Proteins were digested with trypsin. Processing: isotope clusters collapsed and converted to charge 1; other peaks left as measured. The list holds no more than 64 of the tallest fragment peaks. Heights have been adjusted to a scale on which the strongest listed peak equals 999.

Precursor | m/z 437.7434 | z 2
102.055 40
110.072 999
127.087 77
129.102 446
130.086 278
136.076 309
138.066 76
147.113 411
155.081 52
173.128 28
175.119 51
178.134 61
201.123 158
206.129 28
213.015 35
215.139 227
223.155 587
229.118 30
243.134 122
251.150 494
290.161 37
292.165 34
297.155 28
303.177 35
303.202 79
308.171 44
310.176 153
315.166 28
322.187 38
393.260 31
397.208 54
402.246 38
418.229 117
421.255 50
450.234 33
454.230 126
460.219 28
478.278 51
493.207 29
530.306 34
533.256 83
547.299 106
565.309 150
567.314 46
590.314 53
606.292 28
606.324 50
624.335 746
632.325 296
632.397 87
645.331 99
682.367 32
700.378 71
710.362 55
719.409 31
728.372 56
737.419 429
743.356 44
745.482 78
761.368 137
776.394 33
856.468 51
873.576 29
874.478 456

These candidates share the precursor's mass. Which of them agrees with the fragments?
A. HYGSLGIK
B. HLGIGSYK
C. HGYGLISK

Answer B: HLGIGSYK.

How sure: secure
Ions assigned: 110.072: imm. H; 624.335: y6; 223.155: a2; 251.150: b2; 874.478: prec; 129.102: y1-H2O; 737.419: y7; 147.113: y1; 136.076: imm. Y; 130.086: y1-NH3; 310.176: y2; 565.309: b6; 454.230: y4; 547.299: b6-H2O; 700.378: a7; 728.372: b7; 710.362: b7-H2O; 397.208: y3; 478.278: b5; 606.324: y6-H2O; 421.255: b4; 567.314: y5; 308.171: b3; 290.161: b3-H2O; 292.165: y2-H2O; 393.260: a4; 719.409: y7-H2O; 315.166: internal-GIGS